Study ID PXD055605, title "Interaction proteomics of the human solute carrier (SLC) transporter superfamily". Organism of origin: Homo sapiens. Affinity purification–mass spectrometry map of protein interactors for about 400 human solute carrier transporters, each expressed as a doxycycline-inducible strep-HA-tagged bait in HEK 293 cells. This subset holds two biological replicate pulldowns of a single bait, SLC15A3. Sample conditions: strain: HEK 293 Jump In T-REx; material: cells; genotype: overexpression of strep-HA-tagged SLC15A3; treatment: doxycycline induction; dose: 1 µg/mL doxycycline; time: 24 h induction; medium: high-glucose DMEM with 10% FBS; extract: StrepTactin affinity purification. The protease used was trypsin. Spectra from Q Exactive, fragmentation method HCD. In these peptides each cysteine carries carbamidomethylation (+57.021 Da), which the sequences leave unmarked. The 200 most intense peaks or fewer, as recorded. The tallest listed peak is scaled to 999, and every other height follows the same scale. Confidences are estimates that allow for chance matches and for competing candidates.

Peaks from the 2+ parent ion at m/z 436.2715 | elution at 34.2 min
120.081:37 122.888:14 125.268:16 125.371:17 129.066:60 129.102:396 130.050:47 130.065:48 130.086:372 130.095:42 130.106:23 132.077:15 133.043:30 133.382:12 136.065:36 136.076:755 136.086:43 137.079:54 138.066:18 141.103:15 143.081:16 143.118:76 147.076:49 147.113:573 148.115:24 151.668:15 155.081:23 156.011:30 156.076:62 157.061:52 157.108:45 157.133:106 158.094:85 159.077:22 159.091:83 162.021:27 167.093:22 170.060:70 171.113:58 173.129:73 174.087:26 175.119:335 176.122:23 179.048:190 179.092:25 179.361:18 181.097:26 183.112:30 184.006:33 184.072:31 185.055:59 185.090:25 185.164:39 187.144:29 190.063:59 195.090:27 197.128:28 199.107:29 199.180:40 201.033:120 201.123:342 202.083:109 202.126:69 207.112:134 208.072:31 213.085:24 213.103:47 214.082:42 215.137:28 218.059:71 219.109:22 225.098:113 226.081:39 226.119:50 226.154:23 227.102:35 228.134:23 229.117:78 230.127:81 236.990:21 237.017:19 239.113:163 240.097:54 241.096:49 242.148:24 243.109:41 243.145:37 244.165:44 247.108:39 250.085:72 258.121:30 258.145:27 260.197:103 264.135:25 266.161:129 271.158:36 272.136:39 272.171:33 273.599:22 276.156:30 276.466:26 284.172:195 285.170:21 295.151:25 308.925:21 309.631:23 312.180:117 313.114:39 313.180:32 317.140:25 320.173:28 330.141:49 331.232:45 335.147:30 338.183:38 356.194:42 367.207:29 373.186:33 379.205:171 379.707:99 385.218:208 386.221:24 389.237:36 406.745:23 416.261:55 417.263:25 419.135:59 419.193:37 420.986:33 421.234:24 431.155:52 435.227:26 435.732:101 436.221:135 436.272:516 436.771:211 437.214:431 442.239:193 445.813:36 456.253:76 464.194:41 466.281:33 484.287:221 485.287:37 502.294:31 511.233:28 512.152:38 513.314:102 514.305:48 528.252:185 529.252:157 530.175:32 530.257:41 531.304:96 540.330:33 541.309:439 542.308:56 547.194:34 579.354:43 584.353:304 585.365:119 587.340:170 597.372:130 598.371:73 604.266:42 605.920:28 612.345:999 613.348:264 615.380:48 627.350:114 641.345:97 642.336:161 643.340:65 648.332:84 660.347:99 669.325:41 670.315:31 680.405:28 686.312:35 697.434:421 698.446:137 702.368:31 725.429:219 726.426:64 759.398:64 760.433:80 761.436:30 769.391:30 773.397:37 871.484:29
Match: RDVAVAIK, 90%
PTMs: none
Molecular formula: C38H70N12O11
Precursor mass error: -0.3 ppm
Bond coverage: 5 of 7
From protein: Ephrin type-A receptor 7 (EPHA7, Q15375)
Protein positions: 658-665
Precursor neutral mass: 870.528 Da
Peak identities:
147.11,y1
260.20,y2
331.23,y3
272.14,b2
442.24,b4
541.31,b5
271.16,b5++
612.35,b6
725.43,b7
129.10,y1-H2O
130.09,y1-NH3
513.31,a5
584.35,a6
697.43,a7
436.27,parent++
242.15,internal-AVA
148.12,y1 isotope
436.77,parent++ isotope
542.31,b5 isotope
613.35,b6 isotope
726.43,b7 isotope